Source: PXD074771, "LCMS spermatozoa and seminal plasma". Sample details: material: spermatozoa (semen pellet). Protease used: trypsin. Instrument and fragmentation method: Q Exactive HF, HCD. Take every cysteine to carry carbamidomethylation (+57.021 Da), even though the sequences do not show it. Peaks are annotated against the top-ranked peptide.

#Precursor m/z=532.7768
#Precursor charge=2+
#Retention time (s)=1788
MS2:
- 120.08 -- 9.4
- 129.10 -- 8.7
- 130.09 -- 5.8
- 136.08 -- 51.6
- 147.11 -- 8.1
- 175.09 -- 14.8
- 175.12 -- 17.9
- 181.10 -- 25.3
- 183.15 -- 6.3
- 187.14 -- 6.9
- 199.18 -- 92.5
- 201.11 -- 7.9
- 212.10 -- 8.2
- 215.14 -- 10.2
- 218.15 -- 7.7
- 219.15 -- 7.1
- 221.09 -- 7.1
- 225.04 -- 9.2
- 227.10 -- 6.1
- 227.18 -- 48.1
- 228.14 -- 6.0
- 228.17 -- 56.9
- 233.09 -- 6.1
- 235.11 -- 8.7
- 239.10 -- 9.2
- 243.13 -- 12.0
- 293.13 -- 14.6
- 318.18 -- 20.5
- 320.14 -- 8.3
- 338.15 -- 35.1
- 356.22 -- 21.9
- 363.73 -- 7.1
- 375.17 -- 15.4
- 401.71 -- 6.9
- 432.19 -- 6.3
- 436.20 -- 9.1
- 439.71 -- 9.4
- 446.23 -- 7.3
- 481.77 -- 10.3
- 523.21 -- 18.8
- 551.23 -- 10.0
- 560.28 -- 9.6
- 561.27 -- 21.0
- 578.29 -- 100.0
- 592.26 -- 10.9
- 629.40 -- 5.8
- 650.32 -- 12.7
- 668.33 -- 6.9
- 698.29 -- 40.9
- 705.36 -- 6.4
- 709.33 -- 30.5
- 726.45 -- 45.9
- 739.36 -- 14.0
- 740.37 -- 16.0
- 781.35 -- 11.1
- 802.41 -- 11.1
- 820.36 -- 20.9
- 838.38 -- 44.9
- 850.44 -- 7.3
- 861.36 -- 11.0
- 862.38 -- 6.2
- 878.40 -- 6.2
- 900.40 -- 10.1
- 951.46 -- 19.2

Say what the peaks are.
147.11 → y1
318.18 → y3
578.29 → y5
709.33 → y6
838.38 → y7
951.46 → y8
227.18 → b2
356.22 → b3
129.10 → y1-H2O
130.09 → y1-NH3
561.27 → y5-NH3
820.36 → y7-H2O
199.18 → a2
215.14 → internal LE-CO
243.13 → internal LE
375.17 → internal PYN
432.19 → internal PYNG
136.08 → imm(Y)

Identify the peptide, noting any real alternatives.
ILEMPYNGK
Confidence: 99%

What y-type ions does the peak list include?
y1, y3, y5, y6, y7 and y8.

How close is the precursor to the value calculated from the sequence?
Calculated m/z: 532.7759; error: +1.7 ppm.

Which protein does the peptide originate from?
Serpin domain-containing protein (LOC100051301, F6WFZ5), residues 230 to 238.